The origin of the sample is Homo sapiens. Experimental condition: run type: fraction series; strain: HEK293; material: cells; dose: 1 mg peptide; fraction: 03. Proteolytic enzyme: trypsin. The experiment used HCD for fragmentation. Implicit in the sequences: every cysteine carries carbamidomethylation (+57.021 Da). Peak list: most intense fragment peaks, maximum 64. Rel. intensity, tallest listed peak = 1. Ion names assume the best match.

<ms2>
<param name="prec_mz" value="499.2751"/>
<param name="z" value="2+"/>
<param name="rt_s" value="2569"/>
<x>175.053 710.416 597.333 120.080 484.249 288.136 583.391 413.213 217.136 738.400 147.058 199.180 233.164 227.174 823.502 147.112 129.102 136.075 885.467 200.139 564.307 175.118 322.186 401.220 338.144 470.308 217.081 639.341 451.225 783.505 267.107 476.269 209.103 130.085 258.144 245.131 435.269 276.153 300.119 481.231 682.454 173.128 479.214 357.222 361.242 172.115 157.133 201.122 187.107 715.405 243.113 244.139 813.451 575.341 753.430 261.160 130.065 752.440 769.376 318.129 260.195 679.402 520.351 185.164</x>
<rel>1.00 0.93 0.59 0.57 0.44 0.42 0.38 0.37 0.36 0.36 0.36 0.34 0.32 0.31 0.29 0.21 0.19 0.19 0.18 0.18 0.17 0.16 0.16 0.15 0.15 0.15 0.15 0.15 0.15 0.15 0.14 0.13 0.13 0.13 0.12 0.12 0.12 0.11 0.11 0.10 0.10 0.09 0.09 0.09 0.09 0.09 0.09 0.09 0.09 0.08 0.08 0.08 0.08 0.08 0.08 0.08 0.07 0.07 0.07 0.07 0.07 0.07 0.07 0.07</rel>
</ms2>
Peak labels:
- y1 +K, 147.112
- y2 +E, 276.153
- y3 +H, 413.213
- y4 +A, 484.249
- y5 +L, 597.333
- y6 +L, 710.416
- y7 +I, 823.502
- b1 +[Carbamyl]-M, 175.053
- b2 +I, 288.136
- b3 +L, 401.220
- y1-H2O, 129.102
- y1-NH3, 130.085
- y2-H2O, 258.144
- a1, 147.058
- internal IL-CO, 199.180
- internal AH, 209.103
- internal IL, 227.174
- internal HE, 267.107
- internal LAH, 322.186
- internal AHE, 338.144
- internal LLAH, 435.269
- internal LAHE, 451.225
Proposed sequence: [Carbamyl]-MILLAHEK
Chance of being right: 0.99
Molecular formula: C44H76N12O12S
Calculated monoisotopic mass: 996.5426 Da
Share of listed intensity explained: 54%
Bond coverage: 7 of 7
Species: Homo sapiens
Precursor neutral mass: 996.536 Da
Order not shown by the fragments: none